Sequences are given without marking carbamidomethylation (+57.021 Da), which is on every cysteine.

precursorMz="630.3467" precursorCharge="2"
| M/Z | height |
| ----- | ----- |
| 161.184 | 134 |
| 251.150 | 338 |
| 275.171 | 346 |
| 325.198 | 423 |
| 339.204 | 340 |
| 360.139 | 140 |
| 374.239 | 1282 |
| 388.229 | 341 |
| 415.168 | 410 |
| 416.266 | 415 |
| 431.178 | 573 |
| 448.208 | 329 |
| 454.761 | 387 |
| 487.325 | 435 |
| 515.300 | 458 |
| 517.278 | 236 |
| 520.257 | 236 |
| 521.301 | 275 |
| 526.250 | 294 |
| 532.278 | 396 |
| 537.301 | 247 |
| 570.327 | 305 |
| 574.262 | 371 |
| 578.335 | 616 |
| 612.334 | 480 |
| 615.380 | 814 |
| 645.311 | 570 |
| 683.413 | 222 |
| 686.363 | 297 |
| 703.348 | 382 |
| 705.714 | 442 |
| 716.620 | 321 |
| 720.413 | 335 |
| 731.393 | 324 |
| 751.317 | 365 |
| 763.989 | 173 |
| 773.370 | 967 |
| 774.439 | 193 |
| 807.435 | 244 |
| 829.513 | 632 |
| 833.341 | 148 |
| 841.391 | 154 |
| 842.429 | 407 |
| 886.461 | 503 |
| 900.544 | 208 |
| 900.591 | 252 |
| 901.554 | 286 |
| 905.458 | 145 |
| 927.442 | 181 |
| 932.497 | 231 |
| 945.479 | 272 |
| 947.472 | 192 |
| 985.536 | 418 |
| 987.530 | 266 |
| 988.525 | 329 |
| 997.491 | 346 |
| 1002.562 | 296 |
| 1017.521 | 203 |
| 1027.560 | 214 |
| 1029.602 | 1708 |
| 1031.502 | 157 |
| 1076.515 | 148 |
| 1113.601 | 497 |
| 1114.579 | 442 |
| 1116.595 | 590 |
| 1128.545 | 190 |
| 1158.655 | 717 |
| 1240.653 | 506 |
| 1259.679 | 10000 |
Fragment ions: 275.171 y2, 360.139 b3, 374.239 y3, 431.178 b4, 487.325 y4, 515.300 y8²⁺, 615.380 y5, 645.311 b5, 773.370 b6, 829.513 y6, 886.461 b7, 900.544 y7, 985.536 b8, 1029.602 y8, 1113.601 b9, 1158.655 y9, 1259.679 prec
Rank 1: TEEAK(+86.04)QLVQK, good
Molecular formula: C54H94N14O20; Calculated mass: 1258.6769 Da; Backbone bonds with an ion: 9 of 9; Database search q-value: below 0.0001; Protein match: Solute carrier family 22 member 13 (Slc22a13, Q6A4L0); Location: 284-293; Measured neutral mass: 1258.679 Da; Order taken from the database: none

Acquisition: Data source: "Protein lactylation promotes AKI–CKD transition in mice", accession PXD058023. Organism: Mus musculus. Recorded for this sample: material: kidney. Enzyme: trypsin. Acquisition was done on timsTOF Pro. Charge deconvolution was applied to those fragments whose charge was readable.